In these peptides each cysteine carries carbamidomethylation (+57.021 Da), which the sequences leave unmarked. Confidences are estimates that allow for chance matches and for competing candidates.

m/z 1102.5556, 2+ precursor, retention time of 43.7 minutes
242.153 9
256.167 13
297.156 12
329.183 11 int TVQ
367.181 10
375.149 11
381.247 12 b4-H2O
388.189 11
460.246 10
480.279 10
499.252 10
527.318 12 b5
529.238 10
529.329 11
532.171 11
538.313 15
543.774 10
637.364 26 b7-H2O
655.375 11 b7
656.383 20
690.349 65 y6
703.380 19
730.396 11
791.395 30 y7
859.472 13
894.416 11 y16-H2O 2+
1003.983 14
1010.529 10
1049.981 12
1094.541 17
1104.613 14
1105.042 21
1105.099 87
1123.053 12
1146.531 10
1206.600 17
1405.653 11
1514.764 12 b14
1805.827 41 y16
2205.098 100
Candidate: VVTVQGAFTESFFTPEVAM[+15.9949]K, probability 0.90
Modified residues: oxidation on M19 | Chemical formula: C101H154N22O31S | Theoretical neutral mass: 2203.0871 Da | Precursor error: +4.3 ppm | Intensity explained: 30% | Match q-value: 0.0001 | Neutral mass: 2203.097 Da | Residues whose order the peaks leave open: V1-V4, G6-A7, F8-F13, P15-K20

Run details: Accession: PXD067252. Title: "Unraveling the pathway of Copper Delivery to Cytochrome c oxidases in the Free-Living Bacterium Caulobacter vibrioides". The sample material stems from Caulobacter vibrioides NA1000. For digestion, trypsin was used. Tandem mass spectra were obtained on timsTOF Pro.